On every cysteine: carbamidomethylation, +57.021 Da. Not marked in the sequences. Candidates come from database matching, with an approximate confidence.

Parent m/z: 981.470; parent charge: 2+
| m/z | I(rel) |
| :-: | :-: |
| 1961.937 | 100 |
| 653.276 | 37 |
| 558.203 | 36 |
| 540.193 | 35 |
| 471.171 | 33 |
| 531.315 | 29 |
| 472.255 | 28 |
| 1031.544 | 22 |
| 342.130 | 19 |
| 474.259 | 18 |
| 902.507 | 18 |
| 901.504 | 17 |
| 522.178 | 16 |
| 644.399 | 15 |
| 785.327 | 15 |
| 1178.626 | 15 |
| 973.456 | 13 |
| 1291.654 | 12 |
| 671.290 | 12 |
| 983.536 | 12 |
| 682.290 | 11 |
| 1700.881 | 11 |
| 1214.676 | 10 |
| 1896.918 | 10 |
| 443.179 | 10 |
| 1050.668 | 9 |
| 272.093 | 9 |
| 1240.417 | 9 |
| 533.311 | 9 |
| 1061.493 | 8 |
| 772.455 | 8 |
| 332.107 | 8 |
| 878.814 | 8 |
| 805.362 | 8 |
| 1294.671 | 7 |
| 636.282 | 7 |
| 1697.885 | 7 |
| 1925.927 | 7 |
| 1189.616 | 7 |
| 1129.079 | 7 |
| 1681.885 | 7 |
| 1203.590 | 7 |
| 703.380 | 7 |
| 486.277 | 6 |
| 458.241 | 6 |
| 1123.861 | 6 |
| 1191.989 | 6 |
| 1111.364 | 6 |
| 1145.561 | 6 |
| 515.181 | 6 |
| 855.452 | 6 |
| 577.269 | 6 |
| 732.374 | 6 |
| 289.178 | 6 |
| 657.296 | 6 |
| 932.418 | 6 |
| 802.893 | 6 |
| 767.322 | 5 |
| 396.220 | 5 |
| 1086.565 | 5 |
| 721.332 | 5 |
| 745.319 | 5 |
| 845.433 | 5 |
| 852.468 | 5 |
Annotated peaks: 531.32 y5+ | 644.40 y6+ +I | 772.46 y7+ +Q | 901.50 y8+ +E | 1291.65 y11+ +NFE | 342.13 b3+ +[+26.0157]-EAD | 471.17 b4+ +E | 558.20 b5+ +S | 671.29 b6+ +L | 785.33 b7+ +N | 932.42 b8+ +F | 540.19 b5-H2O+ | 653.28 b6-H2O+ | 767.32 b7-H2O+ | 443.18 a4+ | 1961.94 p+ | 332.11 int DES | 902.51 y8+ isotope
Candidates, best first:
* [+26.0157]-EADESLNFEEQILEAAK	0.90
Modified residues: an acetaldehyde adduct on the N-terminus | Matched intensity: 51% | Bonds covered: 10 of 16 | Protein: Talin-1 (TLN1, Q9Y490) | Residues: 2334-2350 | Precursor neutral mass: 1960.925 Da

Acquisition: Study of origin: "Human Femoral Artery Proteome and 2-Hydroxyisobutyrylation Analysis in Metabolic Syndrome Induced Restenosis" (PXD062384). Sample source (organism): Homo sapiens. The study examines how metabolic syndrome relates to restenosis after stenting in peripheral arterial disease, profiling the proteome and lysine 2-hydroxyisobutyrylation (Khib) in human femoral artery tissue. Whole-proteome and Khib-modified peptide analyses were performed on restenotic vessels from patients with and without metabolic syndrome. Peptides were generated by digestion with trypsin. Run on timsTOF Pro. Fragment peaks have been charge-reduced to 1+ wherever their charge could be determined.